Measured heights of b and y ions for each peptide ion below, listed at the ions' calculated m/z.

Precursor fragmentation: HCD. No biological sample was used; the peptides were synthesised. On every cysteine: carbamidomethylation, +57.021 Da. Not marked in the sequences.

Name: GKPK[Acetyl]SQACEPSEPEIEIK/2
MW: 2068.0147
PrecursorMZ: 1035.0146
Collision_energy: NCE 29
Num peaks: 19
147.113 23 y1+
186.124 9 b2+
260.197 37 y2+
389.239 25 y3+
453.282 16 b4+
502.324 27 y4+
540.314 5 b5+
668.373 6 b6+
728.419 87 y6+
739.410 17 b7+
899.440 5 b8+
905.420 7 b16++
942.456 100 y16++
1028.483 41 b9+
1041.546 73 y9+
1330.620 17 y11+
1341.610 42 b12+
1401.657 17 y12+
1616.747 17 y14+

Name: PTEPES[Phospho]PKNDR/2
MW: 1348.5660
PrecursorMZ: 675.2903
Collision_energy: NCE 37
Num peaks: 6
175.119 42 y1+
199.108 36 b2+
328.150 26 b3+
511.719 53 y8++
629.337 100 y5+
1022.430 33 y8+

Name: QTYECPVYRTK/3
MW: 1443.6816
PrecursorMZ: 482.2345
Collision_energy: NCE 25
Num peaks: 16
147.113 3 y1+
230.114 6 b2+
284.166 9 y4++
382.227 71 y6++
404.262 9 y3+
462.242 100 y7++
522.219 6 b4+
526.763 66 y8++
567.325 77 y4+
608.295 89 y9++
649.795 6 b10++
658.819 23 y10++
666.393 14 y5+
682.250 9 b5+
763.446 57 y6+
923.477 6 y7+

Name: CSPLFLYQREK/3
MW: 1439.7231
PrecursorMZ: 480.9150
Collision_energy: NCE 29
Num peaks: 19
147.113 6 y1+
248.070 25 b2+
276.155 1 y2+
345.123 1 b3+
362.193 8 y5++
418.735 12 y6++
432.257 5 y3+
458.207 6 b4+
492.269 35 y7++
548.811 23 y8++
560.315 19 y4+
597.338 100 y9++
605.275 6 b5+
640.854 19 y10++
718.359 3 b6+
723.378 52 y5+
836.462 31 y6+
983.531 44 y7+
1096.615 10 y8+

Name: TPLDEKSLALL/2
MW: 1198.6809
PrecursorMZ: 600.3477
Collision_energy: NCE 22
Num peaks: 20
132.102 12 y1+
199.108 10 b2+
245.186 28 y2+
312.192 10 b3+
316.223 5 y3+
427.219 7 b4+
478.258 14 b9++
501.298 6 y9++
534.800 100 b10++
549.824 33 y10++
556.261 6 b5+
644.434 4 y6+
684.356 3 b6+
771.388 2 b7+
773.477 9 y7+
884.472 9 b8+
888.504 14 y8+
955.509 42 b9+
1001.588 14 y9+
1068.594 18 b10+

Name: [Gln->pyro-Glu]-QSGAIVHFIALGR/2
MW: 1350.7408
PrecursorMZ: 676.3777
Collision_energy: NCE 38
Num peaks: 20
175.119 17 y1+
199.071 2 b2+
232.140 12 y2+
256.093 7 b3+
327.130 100 b4+
345.224 11 y3+
407.240 43 y7++
416.262 38 y4+
440.214 38 b5+
456.774 5 y8++
513.316 2 y9++
529.346 52 y5+
539.282 8 b6+
676.414 95 y6+
813.473 98 y7+
823.410 8 b8+
912.541 50 y8+
936.494 4 b9+
1007.531 3 b10+
1025.625 7 y9+

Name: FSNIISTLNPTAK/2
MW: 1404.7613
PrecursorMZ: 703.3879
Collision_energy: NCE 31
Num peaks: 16
147.113 2 y1+
218.150 4 y2+
235.108 8 b2+
319.198 2 y3+
349.151 57 b3+
416.250 47 y4+
462.235 30 b4+
530.293 27 y5+
575.319 6 b5+
643.377 12 y6+
744.425 19 y7+
831.457 100 y8+
944.541 97 y9+
1057.625 10 y10+
1171.668 6 y11+
1258.700 3 y12+

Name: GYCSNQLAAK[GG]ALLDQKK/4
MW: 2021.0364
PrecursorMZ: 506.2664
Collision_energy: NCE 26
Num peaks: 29
147.113 3 y1+
221.092 13 b2+
275.208 2 y2+
316.192 2 y5++
372.734 1 y6++
381.123 9 b3+
400.575 3 y10+++
403.266 5 y3+
408.253 2 y7++
438.270 2 y11+++
468.155 1 b4+
518.293 11 y4+
518.970 2 y13+++
529.322 10 y8++
547.981 6 y14+++
564.840 29 y9++
582.198 4 b5+
600.359 100 y10++
601.324 80 y15+++
631.377 14 y5+
656.901 33 y11++
710.256 16 b6+
720.930 7 y12++
744.461 8 y6+
777.952 11 y13++
815.499 12 y7+
821.468 5 y14++
1057.636 1 y8+
1128.674 1 y9+